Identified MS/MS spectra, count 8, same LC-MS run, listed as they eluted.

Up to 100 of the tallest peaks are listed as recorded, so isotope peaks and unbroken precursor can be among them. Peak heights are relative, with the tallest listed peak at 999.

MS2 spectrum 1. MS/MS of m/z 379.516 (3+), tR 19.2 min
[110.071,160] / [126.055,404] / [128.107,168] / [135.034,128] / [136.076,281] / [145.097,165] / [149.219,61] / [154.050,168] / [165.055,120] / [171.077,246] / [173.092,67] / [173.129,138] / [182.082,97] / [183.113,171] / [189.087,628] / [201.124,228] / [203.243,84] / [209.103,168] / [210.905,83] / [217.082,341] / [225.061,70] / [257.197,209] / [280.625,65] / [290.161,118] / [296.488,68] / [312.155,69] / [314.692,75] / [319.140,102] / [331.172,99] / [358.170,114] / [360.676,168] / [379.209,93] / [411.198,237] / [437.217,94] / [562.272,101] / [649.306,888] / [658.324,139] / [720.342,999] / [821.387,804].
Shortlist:
  SEVTASSRHY	firm, 99%
Calculated mass: 1135.5258 Da
Peak assignments:
* 110.071 = immonium H
* 136.076 = immonium Y
* 145.097 = TA-CO internal
* 173.092 = TA internal
* 173.129 = VT-CO internal
* 182.082 = y1
* 183.113 = VT-H2O internal
* 189.087 = a2
* 201.124 = VT internal
* 217.082 = b2
* 319.140 = y2
* 331.172 = SSR internal
* 360.676 = y6++
* 411.198 = y7++
* 562.272 = y4
* 649.306 = y5
* 720.342 = y6
* 821.387 = y7

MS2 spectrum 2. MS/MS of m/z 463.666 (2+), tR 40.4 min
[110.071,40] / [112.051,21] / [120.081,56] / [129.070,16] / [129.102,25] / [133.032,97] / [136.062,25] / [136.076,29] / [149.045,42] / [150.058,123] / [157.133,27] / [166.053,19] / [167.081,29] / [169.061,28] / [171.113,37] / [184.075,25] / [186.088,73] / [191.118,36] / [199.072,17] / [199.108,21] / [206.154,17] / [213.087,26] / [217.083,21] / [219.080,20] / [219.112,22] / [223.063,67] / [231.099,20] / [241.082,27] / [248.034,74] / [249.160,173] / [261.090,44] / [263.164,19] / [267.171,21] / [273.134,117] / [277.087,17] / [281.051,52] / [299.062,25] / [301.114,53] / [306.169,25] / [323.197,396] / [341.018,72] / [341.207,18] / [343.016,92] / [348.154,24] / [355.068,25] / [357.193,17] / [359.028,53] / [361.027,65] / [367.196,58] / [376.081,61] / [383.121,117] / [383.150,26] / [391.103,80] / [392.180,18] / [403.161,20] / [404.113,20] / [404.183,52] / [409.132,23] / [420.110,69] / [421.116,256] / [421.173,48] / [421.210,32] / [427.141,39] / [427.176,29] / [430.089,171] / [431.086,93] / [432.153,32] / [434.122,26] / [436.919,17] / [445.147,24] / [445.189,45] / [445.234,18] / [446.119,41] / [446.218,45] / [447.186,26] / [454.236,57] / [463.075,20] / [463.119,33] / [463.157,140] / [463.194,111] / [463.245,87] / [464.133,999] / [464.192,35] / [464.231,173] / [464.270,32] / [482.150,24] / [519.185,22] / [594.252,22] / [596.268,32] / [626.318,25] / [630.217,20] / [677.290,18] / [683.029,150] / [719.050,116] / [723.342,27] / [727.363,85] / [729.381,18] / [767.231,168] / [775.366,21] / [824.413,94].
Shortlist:
  NADMSEEM	good, 90%
Calculated mass: 925.3157 Da
Peak assignments:
* 150.058 = y1
* 169.061 = b2-NH3
* 186.088 = b2
* 261.090 = y2-H2O
* 301.114 = b3
* 432.153 = b4
* 519.185 = b5
* 630.217 = b6-H2O

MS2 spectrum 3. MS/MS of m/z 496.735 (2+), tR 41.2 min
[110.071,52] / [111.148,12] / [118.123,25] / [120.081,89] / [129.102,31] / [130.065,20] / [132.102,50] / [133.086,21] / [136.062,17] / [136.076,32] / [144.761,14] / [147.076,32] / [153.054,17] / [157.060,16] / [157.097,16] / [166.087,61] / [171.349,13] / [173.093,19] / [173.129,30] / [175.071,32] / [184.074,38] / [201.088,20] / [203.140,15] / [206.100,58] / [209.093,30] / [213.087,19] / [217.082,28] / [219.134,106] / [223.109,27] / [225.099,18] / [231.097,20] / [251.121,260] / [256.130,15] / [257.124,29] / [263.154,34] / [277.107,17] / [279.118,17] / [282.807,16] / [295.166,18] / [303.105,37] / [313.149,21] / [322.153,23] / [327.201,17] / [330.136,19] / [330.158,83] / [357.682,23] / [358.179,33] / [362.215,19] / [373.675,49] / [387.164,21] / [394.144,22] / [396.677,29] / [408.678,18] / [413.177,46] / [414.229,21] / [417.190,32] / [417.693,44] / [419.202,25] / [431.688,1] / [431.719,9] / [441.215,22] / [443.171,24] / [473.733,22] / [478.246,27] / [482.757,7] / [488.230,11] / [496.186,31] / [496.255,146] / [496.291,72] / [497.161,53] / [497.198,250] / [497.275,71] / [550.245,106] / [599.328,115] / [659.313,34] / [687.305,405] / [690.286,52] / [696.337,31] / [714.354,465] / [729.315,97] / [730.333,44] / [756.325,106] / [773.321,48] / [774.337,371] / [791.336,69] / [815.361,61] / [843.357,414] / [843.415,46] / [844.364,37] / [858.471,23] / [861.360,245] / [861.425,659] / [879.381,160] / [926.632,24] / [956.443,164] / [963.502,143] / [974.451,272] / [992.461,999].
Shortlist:
  MFDRHSSL	firm, 99%
Calculated mass: 991.4546 Da
Peak assignments:
* 110.071 = immonium H
* 120.081 = immonium F
* 132.102 = y1
* 147.076 = SS-CO internal
* 157.060 = SS-H2O internal
* 175.071 = SS internal
* 219.134 = y2
* 225.099 = HS internal
* 251.121 = a2
* 279.118 = b2
* 357.682 = y6++
* 394.144 = b3
* 419.202 = FDR internal
* 550.245 = b4
* 599.328 = y5
* 659.313 = a5
* 687.305 = b5
* 696.337 = y6-H2O
* 714.354 = y6
* 756.325 = b6-H2O
* 774.337 = b6
* 843.357 = b7-H2O
* 843.415 = y7-H2O
* 844.364 = b7-H2O iso1
* 861.425 = y7
* 992.461 = precursor

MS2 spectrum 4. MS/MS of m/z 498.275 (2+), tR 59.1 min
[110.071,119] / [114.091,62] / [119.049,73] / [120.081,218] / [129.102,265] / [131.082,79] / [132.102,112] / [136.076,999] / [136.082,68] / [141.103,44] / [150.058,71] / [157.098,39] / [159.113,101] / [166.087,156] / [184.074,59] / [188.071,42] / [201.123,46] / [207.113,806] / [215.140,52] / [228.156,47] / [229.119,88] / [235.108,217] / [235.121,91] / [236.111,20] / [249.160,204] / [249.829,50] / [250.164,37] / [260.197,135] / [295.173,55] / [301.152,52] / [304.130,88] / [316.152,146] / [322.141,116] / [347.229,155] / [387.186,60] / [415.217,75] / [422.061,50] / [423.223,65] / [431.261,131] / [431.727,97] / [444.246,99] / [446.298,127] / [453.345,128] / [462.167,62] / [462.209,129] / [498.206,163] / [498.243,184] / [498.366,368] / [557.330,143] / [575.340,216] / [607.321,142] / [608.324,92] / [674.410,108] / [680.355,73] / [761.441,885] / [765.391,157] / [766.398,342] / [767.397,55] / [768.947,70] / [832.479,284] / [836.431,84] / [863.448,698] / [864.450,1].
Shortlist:
  YASVEVSKL	firm, 99%
Calculated mass: 994.5335 Da
Peak assignments:
* 114.091 = y1-H2O
* 132.102 = y1
* 136.076 = immonium Y
* 201.123 = VE-CO internal
* 207.113 = a2
* 215.140 = y4-NH3++
* 229.119 = VE internal
* 235.108 = b2
* 236.111 = b2 iso1
* 260.197 = y2
* 304.130 = b3-H2O
* 316.152 = SVE internal
* 322.141 = b3
* 347.229 = y3
* 387.186 = ASVE internal
* 415.217 = SVEV internal
* 444.246 = EVSK internal
* 446.298 = y4
* 557.330 = y5-H2O
* 575.340 = y5
* 674.410 = y6
* 761.441 = y7
* 832.479 = y8

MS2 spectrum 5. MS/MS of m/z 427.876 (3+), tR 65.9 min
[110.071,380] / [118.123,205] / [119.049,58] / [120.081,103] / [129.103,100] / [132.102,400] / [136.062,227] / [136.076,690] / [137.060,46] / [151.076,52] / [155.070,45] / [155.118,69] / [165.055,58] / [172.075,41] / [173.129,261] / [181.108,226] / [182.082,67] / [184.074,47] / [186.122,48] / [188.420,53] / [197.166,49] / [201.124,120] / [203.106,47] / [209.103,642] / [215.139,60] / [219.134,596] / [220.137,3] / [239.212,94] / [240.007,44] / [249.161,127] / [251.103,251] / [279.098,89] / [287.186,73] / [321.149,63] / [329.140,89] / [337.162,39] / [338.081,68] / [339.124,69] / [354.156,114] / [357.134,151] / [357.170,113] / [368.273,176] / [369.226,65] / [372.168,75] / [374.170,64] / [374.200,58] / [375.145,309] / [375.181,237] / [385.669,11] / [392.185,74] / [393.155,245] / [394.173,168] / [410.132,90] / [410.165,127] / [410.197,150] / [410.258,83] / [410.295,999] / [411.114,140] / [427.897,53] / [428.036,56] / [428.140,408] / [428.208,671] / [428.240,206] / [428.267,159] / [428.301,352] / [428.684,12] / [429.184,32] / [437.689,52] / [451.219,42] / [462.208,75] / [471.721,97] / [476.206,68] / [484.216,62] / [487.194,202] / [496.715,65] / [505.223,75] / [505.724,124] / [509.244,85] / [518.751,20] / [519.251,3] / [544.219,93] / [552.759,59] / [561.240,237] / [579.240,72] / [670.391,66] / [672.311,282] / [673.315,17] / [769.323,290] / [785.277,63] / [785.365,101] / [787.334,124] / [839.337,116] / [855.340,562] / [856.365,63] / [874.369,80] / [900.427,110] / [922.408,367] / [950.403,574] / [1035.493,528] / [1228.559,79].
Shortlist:
  HAYDGKDYISL	firm, 99%
Calculated mass: 1280.6037 Da
Peak assignments:
* 110.071 = immonium H
* 132.102 = y1
* 136.076 = immonium Y
* 181.108 = a2
* 201.124 = y2-H2O
* 209.103 = b2
* 219.134 = y2
* 220.137 = y2 iso1
* 354.156 = b3-H2O
* 372.168 = b3
* 392.185 = DYI internal
* 394.173 = b7++
* 487.194 = b4
* 544.219 = b5
* 672.311 = b6
* 673.315 = b6 iso1
* 769.323 = b7-H2O
* 787.334 = b7
* 922.408 = a8
* 950.403 = b8

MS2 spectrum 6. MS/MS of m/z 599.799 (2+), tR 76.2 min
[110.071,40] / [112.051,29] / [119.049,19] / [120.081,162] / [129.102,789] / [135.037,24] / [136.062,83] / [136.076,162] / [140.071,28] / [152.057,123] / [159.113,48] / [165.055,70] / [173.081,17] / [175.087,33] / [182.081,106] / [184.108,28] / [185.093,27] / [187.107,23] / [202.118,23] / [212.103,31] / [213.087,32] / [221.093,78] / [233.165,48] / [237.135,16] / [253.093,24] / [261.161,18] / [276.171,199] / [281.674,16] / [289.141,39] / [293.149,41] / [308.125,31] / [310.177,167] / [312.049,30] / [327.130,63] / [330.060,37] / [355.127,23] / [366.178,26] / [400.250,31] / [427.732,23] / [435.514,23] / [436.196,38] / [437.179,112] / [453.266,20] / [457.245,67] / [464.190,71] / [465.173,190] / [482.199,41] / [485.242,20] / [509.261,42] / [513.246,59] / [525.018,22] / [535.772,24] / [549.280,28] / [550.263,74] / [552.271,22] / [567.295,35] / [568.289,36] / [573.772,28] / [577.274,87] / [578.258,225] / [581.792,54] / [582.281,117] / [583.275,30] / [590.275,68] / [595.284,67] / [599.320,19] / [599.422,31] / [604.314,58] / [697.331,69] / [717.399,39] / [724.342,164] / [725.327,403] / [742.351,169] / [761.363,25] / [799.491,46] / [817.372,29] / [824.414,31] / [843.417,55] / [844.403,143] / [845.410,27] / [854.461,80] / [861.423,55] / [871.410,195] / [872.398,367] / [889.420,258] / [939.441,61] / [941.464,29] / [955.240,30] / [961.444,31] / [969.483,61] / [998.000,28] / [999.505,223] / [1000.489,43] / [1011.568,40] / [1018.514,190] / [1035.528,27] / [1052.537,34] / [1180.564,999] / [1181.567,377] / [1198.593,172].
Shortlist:
  QTDHLFFKY	firm, 99%
Calculated mass: 1197.5819 Da
Peak assignments:
* 110.071 = immonium H
* 120.081 = immonium F
* 136.076 = immonium Y
* 182.081 = y1
* 202.118 = a2
* 212.103 = b2-H2O
* 213.087 = b2-NH3
* 233.165 = LF-CO internal
* 253.093 = DH internal
* 261.161 = LF internal
* 276.171 = FK internal
* 289.141 = b5-H2O++
* 293.149 = y2-NH3
* 310.177 = y2
* 327.130 = b3-H2O
* 366.178 = DHL internal
* 427.732 = y6++
* 457.245 = y3
* 464.190 = b4-H2O
* 465.173 = b4-NH3
* 482.199 = b4
* 485.242 = y7++
* 509.261 = b8++
* 513.246 = DHLF internal
* 535.772 = y8++
* 577.274 = b5-H2O
* 578.258 = b5-NH3
* 595.284 = b5
* 604.314 = y4
* 717.399 = y5
* 724.342 = b6-H2O
* 725.327 = b6-NH3
* 742.351 = b6
* 854.461 = y6
* 861.423 = a7
* 871.410 = b7-H2O
* 872.398 = b7-NH3
* 889.420 = b7
* 969.483 = y7
* 999.505 = b8-H2O
* 1000.489 = b8-NH3
* 1198.593 = precursor

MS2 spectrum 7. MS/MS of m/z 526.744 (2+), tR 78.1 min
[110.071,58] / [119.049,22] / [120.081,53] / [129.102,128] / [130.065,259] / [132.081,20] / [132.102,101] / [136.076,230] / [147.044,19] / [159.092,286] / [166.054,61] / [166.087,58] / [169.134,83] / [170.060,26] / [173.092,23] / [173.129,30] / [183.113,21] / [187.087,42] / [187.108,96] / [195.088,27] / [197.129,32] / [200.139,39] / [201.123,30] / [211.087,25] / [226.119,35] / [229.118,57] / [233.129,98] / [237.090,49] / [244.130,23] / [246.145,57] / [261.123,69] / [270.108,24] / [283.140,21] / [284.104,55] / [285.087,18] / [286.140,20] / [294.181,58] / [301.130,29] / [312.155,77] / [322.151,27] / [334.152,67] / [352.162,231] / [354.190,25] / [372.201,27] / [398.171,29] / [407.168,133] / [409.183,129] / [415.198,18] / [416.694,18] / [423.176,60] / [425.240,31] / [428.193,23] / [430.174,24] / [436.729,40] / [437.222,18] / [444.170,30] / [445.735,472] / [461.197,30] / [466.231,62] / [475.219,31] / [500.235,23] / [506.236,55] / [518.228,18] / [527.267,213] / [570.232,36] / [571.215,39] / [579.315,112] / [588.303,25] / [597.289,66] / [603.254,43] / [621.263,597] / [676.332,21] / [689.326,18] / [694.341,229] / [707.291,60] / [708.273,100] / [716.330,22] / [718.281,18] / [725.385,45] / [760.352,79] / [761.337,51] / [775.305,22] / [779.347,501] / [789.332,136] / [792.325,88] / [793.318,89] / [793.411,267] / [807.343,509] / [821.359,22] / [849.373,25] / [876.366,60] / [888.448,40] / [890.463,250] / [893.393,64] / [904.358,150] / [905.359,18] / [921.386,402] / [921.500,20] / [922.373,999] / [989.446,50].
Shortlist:
  DVHGPDWNL	firm, 99%
Calculated mass: 1051.4723 Da
Peak assignments:
* 110.071 = immonium H
* 132.102 = y1
* 159.092 = immonium W
* 187.108 = a2
* 229.118 = y2-NH3
* 246.145 = y2
* 270.108 = GPD internal
* 334.152 = b3-H2O
* 352.162 = b3
* 407.168 = HGPD internal
* 409.183 = b4
* 415.198 = y3-NH3
* 461.197 = b8++
* 506.236 = b5
* 518.228 = precursor-NH3++
* 603.254 = b6-H2O
* 621.263 = b6
* 779.347 = a7
* 789.332 = b7-H2O
* 807.343 = b7
* 821.359 = y7-NH3
* 893.393 = a8
* 904.358 = b8-NH3
* 905.359 = b8-NH3 iso1
* 921.386 = b8
Another precursor seems to contribute: YPVDLGDKF, 2+, precursor 527.27. Ions: y1 166.087, b2 261.123, y2 294.181, y4 466.231, b4 475.219, y5 579.315, b5 588.303, y6 694.341, b7 760.352, y7 793.411, b8 888.448, y8 890.463

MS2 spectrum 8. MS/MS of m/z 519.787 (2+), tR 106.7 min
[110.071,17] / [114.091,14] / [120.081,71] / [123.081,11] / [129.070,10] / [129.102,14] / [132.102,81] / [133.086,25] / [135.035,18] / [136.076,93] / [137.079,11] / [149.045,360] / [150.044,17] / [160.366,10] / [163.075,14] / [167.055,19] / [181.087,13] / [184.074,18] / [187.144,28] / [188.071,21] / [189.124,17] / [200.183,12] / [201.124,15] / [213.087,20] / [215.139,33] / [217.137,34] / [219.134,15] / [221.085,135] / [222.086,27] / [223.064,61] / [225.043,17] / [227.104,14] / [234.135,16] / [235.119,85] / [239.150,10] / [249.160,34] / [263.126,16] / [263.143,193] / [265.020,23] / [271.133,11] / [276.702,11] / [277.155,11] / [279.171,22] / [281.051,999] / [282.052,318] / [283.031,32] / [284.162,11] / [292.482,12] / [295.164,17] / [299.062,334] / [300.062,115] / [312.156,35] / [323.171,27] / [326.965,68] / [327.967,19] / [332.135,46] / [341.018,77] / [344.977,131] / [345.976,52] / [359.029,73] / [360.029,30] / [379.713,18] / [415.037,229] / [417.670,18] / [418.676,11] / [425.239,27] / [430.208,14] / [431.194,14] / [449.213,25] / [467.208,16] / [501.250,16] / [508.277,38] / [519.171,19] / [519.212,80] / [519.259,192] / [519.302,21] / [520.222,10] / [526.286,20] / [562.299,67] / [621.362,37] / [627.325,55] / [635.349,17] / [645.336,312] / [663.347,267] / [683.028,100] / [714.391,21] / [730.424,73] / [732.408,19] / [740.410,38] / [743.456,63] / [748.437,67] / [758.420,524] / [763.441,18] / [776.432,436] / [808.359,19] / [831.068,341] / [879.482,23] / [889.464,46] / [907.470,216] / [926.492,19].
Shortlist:
  HPDVLTIML	firm, 99%
Calculated mass: 1037.5580 Da
Peak assignments:
* 110.071 = immonium H
* 114.091 = y1-H2O
* 132.102 = y1
* 235.119 = b2
* 263.143 = y2
* 312.156 = PDV internal
* 323.171 = b6-H2O++
* 332.135 = b3-H2O
* 379.713 = b7-H2O++
* 425.239 = PDVL internal
* 449.213 = b4
* 526.286 = PDVLT internal
* 562.299 = b5
* 635.349 = a6
* 645.336 = b6-H2O
* 663.347 = b6
* 748.437 = a7
* 758.420 = b7-H2O
* 776.432 = b7
* 879.482 = a8
* 889.464 = b8-H2O
* 907.470 = b8

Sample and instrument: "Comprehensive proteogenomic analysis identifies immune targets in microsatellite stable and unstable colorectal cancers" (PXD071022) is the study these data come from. Sample origin: Homo sapiens. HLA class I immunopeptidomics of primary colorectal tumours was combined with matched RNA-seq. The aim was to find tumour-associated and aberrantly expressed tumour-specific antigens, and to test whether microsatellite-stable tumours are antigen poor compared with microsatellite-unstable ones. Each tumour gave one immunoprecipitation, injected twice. Recorded for this sample: material: primary tumor tissue (rectum); clinical group: rectum adenocarcinoma; extract: HLA class I peptides (W6/32 immunoprecipitation). There was no protease digestion in this experiment. These spectra were measured on Orbitrap Ascend.